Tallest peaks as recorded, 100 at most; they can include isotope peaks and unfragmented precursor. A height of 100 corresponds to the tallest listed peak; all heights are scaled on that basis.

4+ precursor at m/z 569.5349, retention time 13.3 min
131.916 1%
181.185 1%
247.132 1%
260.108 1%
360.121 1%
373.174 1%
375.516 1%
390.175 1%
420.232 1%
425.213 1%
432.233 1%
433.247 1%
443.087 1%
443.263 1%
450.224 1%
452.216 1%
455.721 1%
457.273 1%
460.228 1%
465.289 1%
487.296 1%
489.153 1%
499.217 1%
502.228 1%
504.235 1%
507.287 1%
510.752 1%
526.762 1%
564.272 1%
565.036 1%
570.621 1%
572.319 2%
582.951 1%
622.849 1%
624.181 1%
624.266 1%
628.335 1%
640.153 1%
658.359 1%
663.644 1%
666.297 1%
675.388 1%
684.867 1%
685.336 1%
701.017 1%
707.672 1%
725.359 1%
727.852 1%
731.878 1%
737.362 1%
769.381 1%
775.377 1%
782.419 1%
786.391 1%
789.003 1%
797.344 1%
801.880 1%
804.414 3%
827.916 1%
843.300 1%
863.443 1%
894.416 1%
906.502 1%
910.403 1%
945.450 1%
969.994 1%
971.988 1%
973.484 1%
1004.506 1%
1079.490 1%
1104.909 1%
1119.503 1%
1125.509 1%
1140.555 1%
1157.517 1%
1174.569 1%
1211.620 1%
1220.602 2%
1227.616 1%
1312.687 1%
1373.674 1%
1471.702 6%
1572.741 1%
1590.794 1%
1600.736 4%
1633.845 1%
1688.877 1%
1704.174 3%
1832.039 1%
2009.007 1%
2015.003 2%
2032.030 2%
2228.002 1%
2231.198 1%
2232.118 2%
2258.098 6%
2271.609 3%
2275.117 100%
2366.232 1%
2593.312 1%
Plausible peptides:
  NEREREIQSITDESRGSIR (confidence 60%)
Observed mass: 2274.110 Da
Marked peaks: precursor (2275.117) | b_12 (1471.702) | b_13 (1600.736) | y_7 (804.414) | y_11 (1220.602) | y_17 (2032.030) | y_17-17 (2015.003) | y_6 (675.388) | y_14 (1590.794) | y_7-18 (786.391) | b_6-17 (797.344) | y_6-17 (658.359) | y_9^2 (510.752) | y_14-18 (1572.741) | precursor-18^4 (565.036) | y_15^3 (582.951) | y_8^2 (460.228) | b_12-17^2 (727.852) | b_18^3 (701.017) | y_9-17^2 (502.228) | b_5 (685.336) | b_7-17 (910.403) | y_12^3 (450.224) | b_9-17 (1125.509) | b_7-17^2 (455.721)

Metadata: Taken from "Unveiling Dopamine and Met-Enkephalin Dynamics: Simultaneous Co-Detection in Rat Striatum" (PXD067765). The material is from Rattus norvegicus. The sample: material: striatal slice releasate; extract: C18 microbead capture. Peptides analyzed as is, no protease digest. Spectrometer: timsTOF Pro 2.